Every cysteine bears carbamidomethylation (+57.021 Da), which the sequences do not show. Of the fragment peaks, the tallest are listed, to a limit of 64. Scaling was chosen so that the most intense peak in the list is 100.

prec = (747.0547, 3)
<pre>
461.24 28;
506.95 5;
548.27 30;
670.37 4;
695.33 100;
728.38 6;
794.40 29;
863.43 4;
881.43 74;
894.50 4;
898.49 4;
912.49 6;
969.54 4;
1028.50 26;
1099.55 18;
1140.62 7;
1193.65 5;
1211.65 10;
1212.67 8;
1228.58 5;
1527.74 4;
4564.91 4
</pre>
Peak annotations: 461.24 is y4 | 548.27 is y5 | 670.37 is b6 | 695.33 is y6 | 794.40 is y7 | 863.43 is y8-H2O | 881.43 is y8 | 894.50 is b8-H2O | 912.49 is b8 | 1028.50 is y9 | 1099.55 is y10 | 1140.62 is b10 | 1193.65 is b11-H2O | 1211.65 is b11 | 1228.58 is y11
Possible identities:
* EIAVEKELVEAFSVFSGEQK (firm)
Modifications: none; Molecular formula: C101H159N23O34; Mass error: +0.1 ppm; Matched intensity: 91%; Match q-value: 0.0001; From protein: Uncharacterized protein (NVIE_027940, A0A060HUF9); Location: 195-214; Organism: Nitrososphaera viennensis; Observed mass: 2238.142 Da

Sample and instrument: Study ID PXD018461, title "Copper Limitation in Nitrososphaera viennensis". In terms of species, the sample is from Nitrososphaera viennensis EN76. The sample: strain: EN76; material: cells; treatment: copper limitation (TETA chelator); time: 13 days; extract: TRIzol protein extract. The digest was prepared with trypsin. Tandem mass spectra were obtained on Q Exactive Plus. Fragment peaks have been charge-reduced to 1+ wherever their charge could be determined.